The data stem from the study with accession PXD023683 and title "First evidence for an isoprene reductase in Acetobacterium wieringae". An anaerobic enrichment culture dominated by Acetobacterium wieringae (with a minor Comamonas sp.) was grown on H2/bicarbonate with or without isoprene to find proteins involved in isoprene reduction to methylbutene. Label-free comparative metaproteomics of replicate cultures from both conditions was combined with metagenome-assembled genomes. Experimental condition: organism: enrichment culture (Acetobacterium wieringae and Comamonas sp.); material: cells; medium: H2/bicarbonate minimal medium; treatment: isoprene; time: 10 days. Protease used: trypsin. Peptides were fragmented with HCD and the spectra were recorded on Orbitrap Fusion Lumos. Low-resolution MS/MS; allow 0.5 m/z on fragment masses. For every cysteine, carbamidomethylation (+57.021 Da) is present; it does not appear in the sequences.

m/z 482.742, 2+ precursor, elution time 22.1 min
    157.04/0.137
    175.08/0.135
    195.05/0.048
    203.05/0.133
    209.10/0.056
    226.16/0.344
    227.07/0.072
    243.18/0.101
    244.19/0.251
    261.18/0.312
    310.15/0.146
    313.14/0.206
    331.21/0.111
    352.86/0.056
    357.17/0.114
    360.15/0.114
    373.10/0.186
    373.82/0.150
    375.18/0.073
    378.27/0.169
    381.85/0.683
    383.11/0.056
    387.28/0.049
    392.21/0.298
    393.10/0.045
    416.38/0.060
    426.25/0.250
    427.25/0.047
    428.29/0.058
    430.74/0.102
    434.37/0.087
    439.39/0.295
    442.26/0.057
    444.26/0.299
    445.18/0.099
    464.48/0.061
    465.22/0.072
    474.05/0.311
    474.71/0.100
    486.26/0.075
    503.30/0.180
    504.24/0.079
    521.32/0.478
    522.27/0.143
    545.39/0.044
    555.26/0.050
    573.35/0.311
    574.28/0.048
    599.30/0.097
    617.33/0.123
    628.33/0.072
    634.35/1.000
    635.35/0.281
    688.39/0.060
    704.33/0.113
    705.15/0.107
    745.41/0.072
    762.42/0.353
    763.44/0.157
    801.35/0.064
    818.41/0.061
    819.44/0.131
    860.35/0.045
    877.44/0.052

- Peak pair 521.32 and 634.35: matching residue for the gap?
  Delta = 113.03; match: leucine or isoleucine (L/I) (residue mass 113.08).

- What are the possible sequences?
  SDKLEMNK
Match confidence: 99%
Lower-ranked matches: n/a

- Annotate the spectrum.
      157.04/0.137 none
    175.08/0.135 a2
    195.05/0.048 none
    203.05/0.133 b2
    209.10/0.056 none
    226.16/0.344 none
    227.07/0.072 none
    243.18/0.101 y2-H2O
    244.19/0.251 y2-NH3
    261.18/0.312 y2
    310.15/0.146 none
    313.14/0.206 b3-H2O
    331.21/0.111 b3
    352.86/0.056 none
    357.17/0.114 none
    360.15/0.114 none
    373.10/0.186 none
    373.82/0.150 none
    375.18/0.073 y3-NH3
    378.27/0.169 none
    381.85/0.683 y6(2+)
    383.11/0.056 none
    387.28/0.049 none
    392.21/0.298 y3
    393.10/0.045 y3 13C
    416.38/0.060 none
    426.25/0.250 b4-H2O
    427.25/0.047 none
    428.29/0.058 none
    430.74/0.102 none
    434.37/0.087 none
    439.39/0.295 y7(2+)
    442.26/0.057 none
    444.26/0.299 b4
    445.18/0.099 b4 13C
    464.48/0.061 none
    465.22/0.072 none
    474.05/0.311 precursor-H2O(2+)
    474.71/0.100 none
    486.26/0.075 none
    503.30/0.180 none
    504.24/0.079 none
    521.32/0.478 y4
    522.27/0.143 y4 13C
    545.39/0.044 a5
    555.26/0.050 b5-H2O
    573.35/0.311 b5
    574.28/0.048 b5 13C
    599.30/0.097 none
    617.33/0.123 y5-NH3
    628.33/0.072 none
    634.35/1.000 y5
    635.35/0.281 y5 13C
    688.39/0.060 none
    704.33/0.113 b6
    705.15/0.107 none
    745.41/0.072 y6-NH3
    762.42/0.353 y6
    763.44/0.157 y6 13C
    801.35/0.064 b7-NH3
    818.41/0.061 b7
    819.44/0.131 none
    860.35/0.045 y7-NH3
    877.44/0.052 y7